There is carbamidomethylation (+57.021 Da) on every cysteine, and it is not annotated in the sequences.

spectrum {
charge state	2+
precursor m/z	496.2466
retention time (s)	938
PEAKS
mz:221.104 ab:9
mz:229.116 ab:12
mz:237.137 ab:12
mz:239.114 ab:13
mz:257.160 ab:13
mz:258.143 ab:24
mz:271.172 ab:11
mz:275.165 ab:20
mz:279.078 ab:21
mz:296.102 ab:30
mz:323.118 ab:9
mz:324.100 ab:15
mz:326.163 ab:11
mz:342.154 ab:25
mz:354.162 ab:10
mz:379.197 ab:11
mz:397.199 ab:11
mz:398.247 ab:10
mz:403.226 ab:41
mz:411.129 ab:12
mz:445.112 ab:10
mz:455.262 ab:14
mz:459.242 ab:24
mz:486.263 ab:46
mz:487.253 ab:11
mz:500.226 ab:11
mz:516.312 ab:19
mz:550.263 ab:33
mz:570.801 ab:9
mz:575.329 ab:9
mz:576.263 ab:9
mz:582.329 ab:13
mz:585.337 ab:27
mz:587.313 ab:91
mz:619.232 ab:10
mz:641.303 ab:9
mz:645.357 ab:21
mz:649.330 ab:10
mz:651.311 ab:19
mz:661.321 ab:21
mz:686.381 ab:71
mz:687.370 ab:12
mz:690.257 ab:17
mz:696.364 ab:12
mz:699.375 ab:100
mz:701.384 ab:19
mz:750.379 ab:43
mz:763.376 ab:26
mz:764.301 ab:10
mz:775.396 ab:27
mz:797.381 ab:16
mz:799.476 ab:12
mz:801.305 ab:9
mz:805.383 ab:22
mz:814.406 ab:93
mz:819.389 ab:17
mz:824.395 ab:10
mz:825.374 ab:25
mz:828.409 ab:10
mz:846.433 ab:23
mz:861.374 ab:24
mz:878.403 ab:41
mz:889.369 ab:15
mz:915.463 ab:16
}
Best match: LDNVM[Oxidation]LDR [high]
Calculated mass: 990.4804 Da
Explained intensity: 32%
Bonds covered: 5 of 7
Source protein: Protein kinase C delta type (Prkcd, P28867)
Taxon: Mus musculus
Stretches of unproven order: L6-R8
Annotation:
- 229.12: b2
- 403.23: y3
- 486.26: y4-CH4SO
- 550.26: y4
- 585.34: y5-CH4SO
- 649.33: y5
- 699.38: y6-CH4SO
- 763.38: y6
- 814.41: y7-CH4SO
- 861.37: y7-NH3
- 878.40: y7

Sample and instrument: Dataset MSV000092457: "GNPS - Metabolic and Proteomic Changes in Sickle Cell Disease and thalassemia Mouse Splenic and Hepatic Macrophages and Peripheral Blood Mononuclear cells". The sample was obtained from Mus musculus. The sample: material: spleen macrophages; health: beta-thalassemia; genotype: Hbbth3/+ (heterozygous beta1/beta2 globin deletion). Proteins were digested with trypsin. The mass spectrometer was timsTOF Pro 2.